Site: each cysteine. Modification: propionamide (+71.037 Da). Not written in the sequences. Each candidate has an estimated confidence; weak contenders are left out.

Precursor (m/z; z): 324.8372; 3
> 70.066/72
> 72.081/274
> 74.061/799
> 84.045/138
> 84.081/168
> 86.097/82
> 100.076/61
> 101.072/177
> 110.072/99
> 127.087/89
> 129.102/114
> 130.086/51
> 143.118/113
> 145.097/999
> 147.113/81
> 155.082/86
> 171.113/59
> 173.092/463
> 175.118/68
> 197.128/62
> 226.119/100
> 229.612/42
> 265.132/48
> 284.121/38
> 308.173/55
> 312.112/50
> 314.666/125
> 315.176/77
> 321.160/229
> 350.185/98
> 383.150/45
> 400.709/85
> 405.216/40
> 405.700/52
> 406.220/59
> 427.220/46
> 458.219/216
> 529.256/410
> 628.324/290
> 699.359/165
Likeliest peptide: TATAVAHCK
Probability: 99%
Mods: only the fixed ones
Theoretical neutral mass: 971.4859 Da
Error: +4.0 ppm
From protein: Small ribosomal subunit protein uS9 (RPS16, P62249)
Organism: Homo sapiens
Matched peaks: 147.113 y1; 74.061 y1++; 321.160 y2; 458.219 y3; 229.612 y3++; 529.256 y4; 265.132 y4++; 628.324 y5; 314.666 y5++; 699.359 y6; 350.185 y6++; 400.709 y7++; 173.092 b2; 129.102 y1-H2O; 130.086 y1-NH3; 427.220 y8-H2O++; 155.082 b2-H2O; 145.097 a2; 143.118 internal-AV-CO; 171.113 internal-AV; 308.173 internal-VAH; 312.112 internal-HC; 383.150 internal-AHC; 72.081 imm(V); 84.081 imm(K-NH3); 110.072 imm(H)

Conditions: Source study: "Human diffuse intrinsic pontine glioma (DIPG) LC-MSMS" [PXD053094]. Taxon: Homo sapiens. Peptides were produced with trypsin as the protease. The measurements used Q Exactive HF as the mass spectrometer and HCD for fragmentation.